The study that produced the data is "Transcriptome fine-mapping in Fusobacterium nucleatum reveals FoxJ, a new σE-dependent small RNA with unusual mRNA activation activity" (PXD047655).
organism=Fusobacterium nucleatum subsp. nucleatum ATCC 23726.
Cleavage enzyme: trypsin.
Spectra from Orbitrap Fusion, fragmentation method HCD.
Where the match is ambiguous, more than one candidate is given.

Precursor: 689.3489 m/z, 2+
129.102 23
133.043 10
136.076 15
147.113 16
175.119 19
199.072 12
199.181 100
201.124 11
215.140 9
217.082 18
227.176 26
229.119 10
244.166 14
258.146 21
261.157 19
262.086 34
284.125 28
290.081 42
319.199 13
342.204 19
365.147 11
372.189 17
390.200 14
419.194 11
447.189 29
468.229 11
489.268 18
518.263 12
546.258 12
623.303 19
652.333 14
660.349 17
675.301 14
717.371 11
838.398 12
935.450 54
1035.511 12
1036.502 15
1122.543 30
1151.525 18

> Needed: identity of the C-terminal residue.
Lysine [K].

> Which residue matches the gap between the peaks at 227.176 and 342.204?
The gap amounts to 115.028; the matching residue is aspartate (D) at residue mass 115.027.

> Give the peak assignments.
y1-H2O+ at 129.102, imm Y at 136.076, y1+ at 147.113, internal DT-H2O at 199.072, a2+ at 199.181, internal ID-CO at 201.124, internal DT at 217.082, b2+ at 227.176, internal ID at 229.119, y2+ at 261.157, internal PGE at 284.125, b3+ at 342.204, y3-H2O+ at 372.189, y3+ at 390.200, internal PGEY at 447.189, y8++ at 468.229, y4+ at 489.268, internal PGEYV at 546.258, y5+ at 652.333, internal PGEYVE at 675.301, y7+ at 838.398, y8+ at 935.450, y9+ at 1036.502, y10+ at 1151.525

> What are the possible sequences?
* IIDTPGEYVENK, 0.99

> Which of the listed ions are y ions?
y1, y2, y3, y4, y5, y7, y8, y9 and y10.